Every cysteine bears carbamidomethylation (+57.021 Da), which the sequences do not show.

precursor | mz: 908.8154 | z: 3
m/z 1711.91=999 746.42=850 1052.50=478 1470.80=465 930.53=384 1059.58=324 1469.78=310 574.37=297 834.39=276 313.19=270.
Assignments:
m/z 574.37: y5
m/z 746.42: y7
m/z 930.53: y9
m/z 1059.58: y10
m/z 1469.78: y14
Call: AIIGAGMTWIGPSPEAIEALGDKVTAR [low, 60%] / something unlisted [low, 40%]
Measured neutral mass: 2723.424 Da

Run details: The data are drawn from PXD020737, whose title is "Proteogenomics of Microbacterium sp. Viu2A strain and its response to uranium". Source species: Microbacterium sp. Experimental condition: strain: Viu2A. Protease used: trypsin. The mass spectrometer was Q Exactive HF.